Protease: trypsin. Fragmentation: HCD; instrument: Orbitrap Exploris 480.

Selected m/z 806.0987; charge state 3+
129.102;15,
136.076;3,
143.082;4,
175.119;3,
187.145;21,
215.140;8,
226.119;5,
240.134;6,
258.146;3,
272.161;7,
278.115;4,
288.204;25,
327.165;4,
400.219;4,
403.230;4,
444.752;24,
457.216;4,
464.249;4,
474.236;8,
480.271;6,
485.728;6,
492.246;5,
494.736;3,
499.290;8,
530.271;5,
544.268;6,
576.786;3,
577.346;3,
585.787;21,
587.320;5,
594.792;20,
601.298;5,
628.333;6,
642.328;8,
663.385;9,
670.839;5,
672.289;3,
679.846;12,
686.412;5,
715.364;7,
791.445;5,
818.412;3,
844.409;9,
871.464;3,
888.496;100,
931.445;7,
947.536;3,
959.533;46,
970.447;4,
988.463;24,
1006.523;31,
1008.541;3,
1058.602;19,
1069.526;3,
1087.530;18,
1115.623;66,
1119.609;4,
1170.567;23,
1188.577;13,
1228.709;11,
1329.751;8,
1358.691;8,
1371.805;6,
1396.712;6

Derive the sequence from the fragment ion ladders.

Precursor at m/z 806.0987 and 3+, hence neutral mass 2415.274 Da.

The y series goes from the C-terminus, and its starting value is water plus a proton (19.018):
y1 175.119: +156.101 = R
y2 288.204: +113.085 = L/I
y3 403.230: +115.026 = D
y5 663.385: +260.155 = a gap (could be F + L/I, in either order)
y6 791.445: +128.060 = Q
y7 888.496: +97.051 = P
y8 959.533: +71.037 = A
y9 1058.602: +99.069 = V
y10 1115.623: +57.021 = G
y11 1228.709: +113.086 = L/I
y12 1329.751: +101.042 = T
MH+ exceeds the last y ion by 1086.53, corresponding to a stretch of undetermined residues

b ions: N-terminus first, starting mass one proton (1.007):
b2 143.082: +142.075 = perhaps A + A
b4 400.219: +257.137 = a gap (could be E + K, or R + T, in either order)
b5 499.290: +99.071 = V
b7 715.364: +216.074 = a gap (could be C + L/I, or D + T, or E + S, in either order)
b8 844.409: +129.045 = E
b9 931.445: +87.036 = S
b10 988.463: +57.018 = G
b11 1087.530: +99.067 = V
b12 1188.577: +101.047 = T
b14 1358.691: +170.114 = a gap (could be A + V, or G + L/I, in either order)

Sequence with mass gaps: (142.075 Da)(257.137 Da)V(216.074 Da)ESGVTLGVAPQ(260.155 Da)DLR. L stands for leucine or isoleucine, which have the same mass.

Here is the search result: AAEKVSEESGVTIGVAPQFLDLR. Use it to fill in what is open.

The gap of 142.075 is AA, calculated 142.074.
The gap of 257.137 is EK, calculated 257.138.
The gap of 216.074 is SE, calculated 216.075.
The gap of 260.155 is FL, calculated 260.152.
Total: 2415.265 Da calculated, 2415.274 Da from the precursor.

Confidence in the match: 99%
Peak labels:
mz,ion
143.082,b2
175.119,y1
226.119,internal PQ
240.134,internal EK-H2O
258.146,internal EK
288.204,y2
400.219,b4
403.230,y3
444.752,y7++
457.216,b9-H2O++
480.271,y8++
485.728,b10-H2O++
494.736,b10++
499.290,b5
544.268,b11++
585.787,b12-H2O++
594.792,b12++
601.298,internal PQFLD
642.328,b13-H2O++
663.385,y5
670.839,b14-H2O++
679.846,b14++
715.364,b7
791.445,y6
844.409,b8
871.464,y7-NH3
888.496,y7
931.445,b9
959.533,y8
970.447,b10-H2O
988.463,b10
1058.602,y9
1069.526,b11-H2O
1087.530,b11
1115.623,y10
1170.567,b12-H2O
1188.577,b12
1228.709,y11
1329.751,y12
1358.691,b14
Probably mixed in: TLGGYIPTNETFKGL [z=2] - b2 215.140, b3 272.161, b5 492.246, y9 1006.523, y10 1119.609, y13 1396.712